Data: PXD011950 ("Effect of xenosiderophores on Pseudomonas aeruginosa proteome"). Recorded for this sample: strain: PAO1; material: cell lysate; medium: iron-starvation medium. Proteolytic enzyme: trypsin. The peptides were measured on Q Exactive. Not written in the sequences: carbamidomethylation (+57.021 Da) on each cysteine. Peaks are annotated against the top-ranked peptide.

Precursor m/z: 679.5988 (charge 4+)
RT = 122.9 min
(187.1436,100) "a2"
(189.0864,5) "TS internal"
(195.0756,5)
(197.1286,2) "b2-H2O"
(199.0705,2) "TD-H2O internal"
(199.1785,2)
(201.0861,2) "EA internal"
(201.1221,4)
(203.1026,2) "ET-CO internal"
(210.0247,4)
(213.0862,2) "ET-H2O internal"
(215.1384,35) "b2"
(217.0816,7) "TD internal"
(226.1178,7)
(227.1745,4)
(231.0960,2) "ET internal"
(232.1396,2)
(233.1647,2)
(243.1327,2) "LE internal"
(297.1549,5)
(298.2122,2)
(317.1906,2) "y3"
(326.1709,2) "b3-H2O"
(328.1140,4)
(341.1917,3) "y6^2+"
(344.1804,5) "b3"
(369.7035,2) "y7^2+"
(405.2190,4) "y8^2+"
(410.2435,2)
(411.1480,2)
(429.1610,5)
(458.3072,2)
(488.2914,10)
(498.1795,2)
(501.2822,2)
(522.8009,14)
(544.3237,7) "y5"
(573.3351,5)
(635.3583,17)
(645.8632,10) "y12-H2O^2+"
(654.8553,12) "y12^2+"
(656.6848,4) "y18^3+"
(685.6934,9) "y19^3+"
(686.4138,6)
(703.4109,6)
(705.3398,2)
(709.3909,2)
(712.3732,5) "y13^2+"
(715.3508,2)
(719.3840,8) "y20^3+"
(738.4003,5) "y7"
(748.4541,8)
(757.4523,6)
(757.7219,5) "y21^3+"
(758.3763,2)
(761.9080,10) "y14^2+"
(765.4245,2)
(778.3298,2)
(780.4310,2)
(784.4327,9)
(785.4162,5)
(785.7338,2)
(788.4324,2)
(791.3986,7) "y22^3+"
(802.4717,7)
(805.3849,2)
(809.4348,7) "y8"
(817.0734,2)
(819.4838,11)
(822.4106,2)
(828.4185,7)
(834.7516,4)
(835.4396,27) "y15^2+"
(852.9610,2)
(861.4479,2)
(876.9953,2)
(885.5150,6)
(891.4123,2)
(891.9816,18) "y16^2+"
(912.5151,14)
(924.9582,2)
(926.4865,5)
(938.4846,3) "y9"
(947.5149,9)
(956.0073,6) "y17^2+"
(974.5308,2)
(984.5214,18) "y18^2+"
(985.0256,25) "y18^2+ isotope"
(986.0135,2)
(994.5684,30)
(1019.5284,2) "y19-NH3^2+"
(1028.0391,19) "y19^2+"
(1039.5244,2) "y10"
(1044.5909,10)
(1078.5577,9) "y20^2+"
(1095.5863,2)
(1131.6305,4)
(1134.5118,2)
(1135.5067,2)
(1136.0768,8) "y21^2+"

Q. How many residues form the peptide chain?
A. Length: 25 residues.

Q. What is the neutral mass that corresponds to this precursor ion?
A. 2714.366 Da, i.e. (m/z − 1.00728) × 4.

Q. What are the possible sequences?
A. TLETDTSGQLFVDRLTEAGHNLAAR - 0.99

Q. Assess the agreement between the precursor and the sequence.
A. Error in ppm: +1.4 (calculated m/z 679.5979).